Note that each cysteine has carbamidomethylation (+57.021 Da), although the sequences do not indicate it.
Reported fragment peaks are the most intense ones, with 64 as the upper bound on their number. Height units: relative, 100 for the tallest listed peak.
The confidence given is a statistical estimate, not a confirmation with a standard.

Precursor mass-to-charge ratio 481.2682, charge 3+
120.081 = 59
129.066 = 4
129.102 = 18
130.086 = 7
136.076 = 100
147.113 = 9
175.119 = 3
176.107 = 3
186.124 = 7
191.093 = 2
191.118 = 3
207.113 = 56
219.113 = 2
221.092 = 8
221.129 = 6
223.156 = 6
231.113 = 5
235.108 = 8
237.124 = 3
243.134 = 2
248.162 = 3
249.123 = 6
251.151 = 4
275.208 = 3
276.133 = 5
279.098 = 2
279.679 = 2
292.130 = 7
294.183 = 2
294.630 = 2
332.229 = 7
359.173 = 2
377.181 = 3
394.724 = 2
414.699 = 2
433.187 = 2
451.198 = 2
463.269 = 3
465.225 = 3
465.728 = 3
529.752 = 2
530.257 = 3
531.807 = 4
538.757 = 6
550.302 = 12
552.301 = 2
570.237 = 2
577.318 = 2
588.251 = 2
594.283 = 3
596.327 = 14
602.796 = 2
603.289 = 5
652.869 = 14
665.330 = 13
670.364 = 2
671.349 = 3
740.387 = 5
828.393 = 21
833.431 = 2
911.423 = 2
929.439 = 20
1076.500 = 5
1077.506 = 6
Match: HLEIVYEINRR - firm, 99%
Neutral mass: 1440.783 Da | Order taken from the database: I4-E7, I8-R10
Annotation: 136.076 is Y immonium, 175.119 is y1, 223.156 is a2, 251.151 is b2, 279.679 is y4++, 531.807 is y8++, 596.327 is y9++, 652.869 is y10++, 670.364 is y5-NH3, 833.431 is y6-NH3

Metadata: Sample: Dicentrarchus labrax. Sample details: material: blood serum. Enzymatic digestion was performed using trypsin. Data acquired on Orbitrap Exploris 480.